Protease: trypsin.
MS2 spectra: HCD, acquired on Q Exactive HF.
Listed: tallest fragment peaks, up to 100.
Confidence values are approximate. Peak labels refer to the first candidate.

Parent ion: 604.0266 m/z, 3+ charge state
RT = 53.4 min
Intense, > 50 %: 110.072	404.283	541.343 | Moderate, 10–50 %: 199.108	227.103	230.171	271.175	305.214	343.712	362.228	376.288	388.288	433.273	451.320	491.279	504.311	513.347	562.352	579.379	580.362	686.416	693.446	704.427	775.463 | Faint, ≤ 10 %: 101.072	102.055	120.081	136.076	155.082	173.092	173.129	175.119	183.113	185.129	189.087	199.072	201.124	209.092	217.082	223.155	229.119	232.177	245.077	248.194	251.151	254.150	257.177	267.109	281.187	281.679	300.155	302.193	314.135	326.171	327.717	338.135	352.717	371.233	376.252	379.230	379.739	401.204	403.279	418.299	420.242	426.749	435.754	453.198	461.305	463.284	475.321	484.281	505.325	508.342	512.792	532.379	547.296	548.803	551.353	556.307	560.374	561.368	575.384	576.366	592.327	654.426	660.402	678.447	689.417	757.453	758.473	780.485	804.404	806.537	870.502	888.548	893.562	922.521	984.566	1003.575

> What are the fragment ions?
Imm-Q 101.07
Imm-E 102.06
y2-NH3(2+) 281.68
tag ion 305.21
b1 433.27
y1 451.32
b2 504.31
y2-H2O 561.37
y2-NH3 562.35
a3 575.38
y2 579.38
y3 678.45
b4-H2O 686.42
b4 704.43
b5-H2O 757.45
b5 775.46
b6 888.55
y5 922.52
b7 1003.58

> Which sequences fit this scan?
(tmtpro)-QAVTAIDEVQK(tmtpro), 0.99

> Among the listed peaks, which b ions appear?
b1, b2, b4, b5, b6 and b7.

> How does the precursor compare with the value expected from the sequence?
From the calculated m/z, 604.0237, an error of +4.8 ppm follows.